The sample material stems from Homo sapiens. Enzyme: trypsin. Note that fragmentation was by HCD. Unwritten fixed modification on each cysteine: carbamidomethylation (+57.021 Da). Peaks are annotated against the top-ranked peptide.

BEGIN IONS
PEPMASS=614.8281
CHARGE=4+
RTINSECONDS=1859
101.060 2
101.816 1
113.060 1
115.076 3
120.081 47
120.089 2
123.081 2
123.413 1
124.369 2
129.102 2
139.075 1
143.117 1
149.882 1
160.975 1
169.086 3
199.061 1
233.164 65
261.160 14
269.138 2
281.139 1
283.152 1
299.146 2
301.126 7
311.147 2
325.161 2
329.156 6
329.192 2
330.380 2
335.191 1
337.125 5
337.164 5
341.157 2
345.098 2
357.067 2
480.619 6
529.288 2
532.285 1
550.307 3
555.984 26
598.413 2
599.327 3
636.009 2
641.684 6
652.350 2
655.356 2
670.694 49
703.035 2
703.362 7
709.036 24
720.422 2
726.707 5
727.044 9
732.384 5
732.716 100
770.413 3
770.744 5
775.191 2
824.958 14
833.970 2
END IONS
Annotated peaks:
329.192,y3 +PGR
335.191,y6++ +PRS
529.288,y10++
720.422,y13++ +IRL
480.619,y13+++
555.984,y15+++ +PE
641.684,y17+++ +QE
670.694,y18+++ +S
709.036,y19+++ +N[+0.9840]
732.716,y20+++ +A
770.413,y21+++ +I
261.160,b2 +FI
652.350,y6-NH3
824.958,y15-NH3++
233.164,a2
120.081,immonium F
770.744,y21+++ M+1
Assignment: FIAN[+0.9840]SQEPEIRLTSSLPRSPGR - 0.55 or FIANSQ[+0.9840]EPEIRLTSSLPRSPGR - 0.35
Same sequence; the site is what is uncertain.
Protein match: Protein MENT (MENT, Q9BUN1); Protein positions: 139-160; Taxon: Homo sapiens; Precursor neutral mass: 2455.283 Da